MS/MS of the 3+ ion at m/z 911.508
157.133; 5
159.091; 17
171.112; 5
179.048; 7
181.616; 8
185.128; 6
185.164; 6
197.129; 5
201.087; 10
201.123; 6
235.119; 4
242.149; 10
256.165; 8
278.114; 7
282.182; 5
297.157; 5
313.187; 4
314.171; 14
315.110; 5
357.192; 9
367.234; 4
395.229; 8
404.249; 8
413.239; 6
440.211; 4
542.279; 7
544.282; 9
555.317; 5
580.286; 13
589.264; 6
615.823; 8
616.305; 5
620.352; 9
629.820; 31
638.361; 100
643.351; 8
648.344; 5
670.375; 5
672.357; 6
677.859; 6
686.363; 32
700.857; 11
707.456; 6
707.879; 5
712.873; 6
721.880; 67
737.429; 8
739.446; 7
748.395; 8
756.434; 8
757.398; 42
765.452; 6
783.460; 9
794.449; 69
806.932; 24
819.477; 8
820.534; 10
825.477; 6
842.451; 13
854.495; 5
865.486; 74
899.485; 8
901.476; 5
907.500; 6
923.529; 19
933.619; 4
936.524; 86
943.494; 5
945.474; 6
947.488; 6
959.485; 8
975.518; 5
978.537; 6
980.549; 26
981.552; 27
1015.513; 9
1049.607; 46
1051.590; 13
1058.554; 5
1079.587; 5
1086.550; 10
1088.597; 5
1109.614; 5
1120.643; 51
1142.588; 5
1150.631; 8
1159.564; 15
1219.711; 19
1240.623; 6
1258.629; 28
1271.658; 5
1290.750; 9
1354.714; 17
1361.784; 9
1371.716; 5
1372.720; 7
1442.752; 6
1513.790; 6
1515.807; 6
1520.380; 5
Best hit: EAIVEKIC[+57.0215]TDVLAAVALAAGVPHSGLK, almost certain, 99%
PTMs: carbamidomethylation on C8; Monoisotopic mass: 2731.4942 Da; Source protein: Proteasome-associated protein ECM29 homolog (CG8858, Q9V677); Protein's organism: Drosophila melanogaster; Measured neutral mass: 2731.502 Da
Peak labels:
ion	m/z
int AI-28	157.133
int AV	171.112
int AI	185.128
int VP	197.129
b2	201.087
int PH	235.119
int AAV	242.149
int LAA	256.165
int AAVA	313.187
b3	314.171
b4-18	395.229
y4	404.249
b4	413.239
b5	542.279
b10^2	580.286
y6-18	620.352
b11^2	629.820
y6	638.361
b6	670.375
b12^2	686.363
b13-18^2	712.873
b13^2	721.880
y7	737.429
b14-18^2	748.395
b14^2	757.398
b7-18	765.452
b7	783.460
y8	794.449
b15^2	806.932
b16^2	842.451
y9	865.486
y10	936.524
b8	943.494
y20^2	975.518
y11	1049.607
y12	1120.643
b10	1159.564
y13	1219.711
b11-18	1240.623
b11	1258.629
y14	1290.750
y15	1361.784
b12	1371.716
b12 13C	1372.720
b13	1442.752
b14	1513.790

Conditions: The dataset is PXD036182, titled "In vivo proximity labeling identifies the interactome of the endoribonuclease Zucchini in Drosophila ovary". The sample is from Drosophila melanogaster. Recorded for this sample: material: ovary; genotype: transgenic Zucchini-TurboID; treatment: bait: Zucchini-TurboID; extract: streptavidin-enriched biotinylated peptides. Protease: trypsin. For these measurements the instrument was Orbitrap Eclipse and fragmentation was done by HCD.